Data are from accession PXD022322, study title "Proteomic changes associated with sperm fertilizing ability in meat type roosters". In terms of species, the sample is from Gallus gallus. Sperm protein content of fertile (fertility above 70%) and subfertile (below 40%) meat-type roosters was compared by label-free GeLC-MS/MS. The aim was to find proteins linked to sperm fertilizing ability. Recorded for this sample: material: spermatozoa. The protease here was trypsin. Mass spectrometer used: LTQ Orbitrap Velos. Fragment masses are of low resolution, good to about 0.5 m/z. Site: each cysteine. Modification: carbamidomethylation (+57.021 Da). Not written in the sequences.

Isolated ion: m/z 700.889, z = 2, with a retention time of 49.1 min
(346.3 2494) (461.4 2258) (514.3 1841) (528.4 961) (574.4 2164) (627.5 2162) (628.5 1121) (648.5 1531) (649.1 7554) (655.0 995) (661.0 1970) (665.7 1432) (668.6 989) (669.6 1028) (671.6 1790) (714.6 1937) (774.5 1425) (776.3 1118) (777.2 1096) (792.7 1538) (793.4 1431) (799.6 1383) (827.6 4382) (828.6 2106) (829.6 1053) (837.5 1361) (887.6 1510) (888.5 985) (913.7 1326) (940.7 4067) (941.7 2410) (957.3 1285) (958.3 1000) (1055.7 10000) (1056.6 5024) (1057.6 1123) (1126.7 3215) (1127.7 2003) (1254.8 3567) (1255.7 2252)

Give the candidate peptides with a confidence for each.
  LRDELSILDAQK	near certain

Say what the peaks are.
346.3: y3
461.4: y4
514.3: b4
528.4: b9++
574.4: y5
627.5: b5
628.5: b5 isotope
714.6: b6
774.5: y7
827.6: b7
828.6: b7 isotope
887.6: y8
888.5: y8 isotope
940.7: b8
941.7: b8 isotope
1055.7: b9
1056.6: b9 isotope
1126.7: b10
1127.7: b10 isotope
1254.8: b11
1255.7: b11 isotope